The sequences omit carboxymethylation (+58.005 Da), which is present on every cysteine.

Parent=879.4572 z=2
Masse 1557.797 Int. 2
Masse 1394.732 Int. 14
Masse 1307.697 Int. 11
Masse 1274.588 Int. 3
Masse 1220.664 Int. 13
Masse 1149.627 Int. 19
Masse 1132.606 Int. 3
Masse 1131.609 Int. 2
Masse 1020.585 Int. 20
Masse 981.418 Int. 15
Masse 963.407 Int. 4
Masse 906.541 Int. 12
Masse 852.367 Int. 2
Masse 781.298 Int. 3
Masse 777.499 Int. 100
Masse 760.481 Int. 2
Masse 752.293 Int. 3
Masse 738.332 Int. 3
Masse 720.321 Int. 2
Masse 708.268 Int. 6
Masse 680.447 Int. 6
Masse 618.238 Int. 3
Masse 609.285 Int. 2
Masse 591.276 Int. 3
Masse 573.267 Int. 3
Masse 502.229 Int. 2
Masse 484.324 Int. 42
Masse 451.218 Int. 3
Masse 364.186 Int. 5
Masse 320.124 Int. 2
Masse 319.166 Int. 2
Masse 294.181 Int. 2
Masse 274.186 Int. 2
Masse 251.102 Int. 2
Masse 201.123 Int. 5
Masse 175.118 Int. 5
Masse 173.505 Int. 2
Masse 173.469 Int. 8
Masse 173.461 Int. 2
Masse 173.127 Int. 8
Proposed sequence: SLYSSAENEPPVPLVR
Assignment confidence: confident
PTMs: none; Molecular formula: C78H124N20O26; Share of listed intensity explained: 89%
Labelled peaks:
175.118	y_1 +R
274.186	y_2 +V
484.324	y_4 +PL
680.447	y_6 +PV
777.499	y_7 +P
906.541	y_8 +E
1020.585	y_9 +N
1149.627	y_10 +E
1220.664	y_11 +A
1307.697	y_12 +S
1394.732	y_13 +S
1557.797	y_14 +Y
201.123	b_2 +SL
364.186	b_3 +Y
451.218	b_4 +S
609.285	b_6 +SA
738.332	b_7 +E
852.367	b_8 +N
981.418	b_9 +E
1274.588	b_12 +PPV
1131.609	y_10-H2O
1132.606	y_10-NH3
591.276	b_6-H2O
720.321	b_7-H2O
963.407	b_9-H2O
173.127	a_2
251.102	internal-YS
294.181	internal-PPV

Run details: The biological material was derived from Sus scrofa. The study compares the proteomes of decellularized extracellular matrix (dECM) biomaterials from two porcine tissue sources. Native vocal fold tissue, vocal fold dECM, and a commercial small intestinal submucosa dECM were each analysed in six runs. Peptides were produced with trypsin as the protease. Recorded on Orbitrap Fusion.